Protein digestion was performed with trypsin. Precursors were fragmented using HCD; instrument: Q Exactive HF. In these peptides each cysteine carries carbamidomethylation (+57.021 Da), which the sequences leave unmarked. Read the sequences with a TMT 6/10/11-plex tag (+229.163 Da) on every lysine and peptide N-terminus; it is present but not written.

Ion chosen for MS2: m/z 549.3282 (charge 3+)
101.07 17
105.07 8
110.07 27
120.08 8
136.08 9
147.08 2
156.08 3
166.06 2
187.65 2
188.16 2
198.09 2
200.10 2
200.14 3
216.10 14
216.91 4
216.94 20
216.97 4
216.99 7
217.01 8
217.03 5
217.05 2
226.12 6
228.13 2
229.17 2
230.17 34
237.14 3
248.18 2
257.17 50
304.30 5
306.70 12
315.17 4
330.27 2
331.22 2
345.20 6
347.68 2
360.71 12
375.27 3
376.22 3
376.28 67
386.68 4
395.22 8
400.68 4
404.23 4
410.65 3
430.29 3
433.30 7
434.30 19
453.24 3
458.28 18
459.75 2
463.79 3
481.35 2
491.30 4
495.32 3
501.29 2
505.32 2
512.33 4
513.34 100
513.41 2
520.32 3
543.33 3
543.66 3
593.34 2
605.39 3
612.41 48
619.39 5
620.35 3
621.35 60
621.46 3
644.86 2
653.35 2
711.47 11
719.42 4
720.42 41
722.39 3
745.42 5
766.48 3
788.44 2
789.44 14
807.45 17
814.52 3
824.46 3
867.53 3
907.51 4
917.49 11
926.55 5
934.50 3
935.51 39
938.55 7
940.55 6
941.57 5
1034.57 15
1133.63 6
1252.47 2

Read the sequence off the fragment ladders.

Precursor: m/z 549.3282; charge: 3+; neutral mass: 1644.963 Da.

y ladder from the C-terminus, baseline water + proton = 19.018:
y1 376.28: +357.26 = K(+229.16)
y2 513.34: +137.06 = H
y3 612.41: +99.07 = V
y4 711.47: +99.06 = V
Final y -> MH+: 934.50 = residues not identified by this step

Stepping through the b ions from the N-terminus, beginning from a proton (1.007):
b1 345.20: +344.19 = D with the terminal +229.16
b2 458.28: +113.08 = L/I
b3 621.35: +163.07 = Y
b4 720.42: +99.07 = V
b5 807.45: +87.03 = S
b6 935.51: +128.06 = Q
b7 1034.57: +99.06 = V
b8 1133.63: +99.06 = V
Gap from the last b ion to MH+ - H2O: 494.33 = a gap that fits H + K(+229.16) (order open)

The peptide DLYVSQVVHK is the match, with a theoretical mass of 1644.960 Da. Note that the steps do not separate L from I.

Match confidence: confident, 99%
Assigned peaks:
  101.07 immonium Q
  110.07 immonium H
  136.08 immonium Y
  198.09 SQ-H2O internal
  200.14 QV-CO internal
  216.10 SQ internal
  228.13 QV internal
  230.17 intact tag
  237.14 VH internal
  257.17 y2^2
  306.70 y3^2
  315.17 VSQ internal
  345.20 b1
  376.22 LYV internal
  376.28 y1
  430.29 a2
  458.28 b2
  463.79 y6^2
  495.32 y2-H2O
  513.34 y2
  543.66 p-NH3^3
  612.41 y3
  621.35 b3
  711.47 y4
  720.42 b4
  789.44 b5-H2O
  807.45 b5
  907.51 a6
  917.49 b6-H2O
  935.51 b6
  1034.57 b7
  1133.63 b8